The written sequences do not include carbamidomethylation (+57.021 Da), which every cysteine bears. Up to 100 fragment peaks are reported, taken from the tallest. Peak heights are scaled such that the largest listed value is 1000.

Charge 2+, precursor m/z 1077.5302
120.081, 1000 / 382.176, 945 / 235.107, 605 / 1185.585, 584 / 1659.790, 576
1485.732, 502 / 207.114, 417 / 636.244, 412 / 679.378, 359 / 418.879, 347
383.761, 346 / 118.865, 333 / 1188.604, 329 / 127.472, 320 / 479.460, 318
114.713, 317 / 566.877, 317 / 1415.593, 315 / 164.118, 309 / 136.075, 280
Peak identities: {"679.378": "y6", "1185.585": "y10", "1485.732": "y13", "1659.790": "y15", "235.107": "b2", "382.176": "b3", "207.114": "a2", "120.081": "Imm-F", "136.075": "Imm-Y"}
Proposed sequence: SFFLSSTQAQQSYLQGFSK (prob. 90%)
Mods: none
Calculated monoisotopic mass: 2153.0429 Da
Intensity explained: 59%
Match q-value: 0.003
Precursor neutral mass: 2153.046 Da
Stretches of unproven order: S1-F2, T7-A9, Q10-Y13, L14-K19

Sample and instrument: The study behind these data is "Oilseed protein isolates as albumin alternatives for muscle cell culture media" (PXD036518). Experimental condition: organism: Glycine max; material: soybean protein isolate; extract: alkaline extraction, acid precipitation, soluble at pH 7.2, ultrafiltration 3 kDa. For digestion, trypsin was used. The mass spectrometer used was Orbitrap Exploris 480, with HCD as the fragmentation method.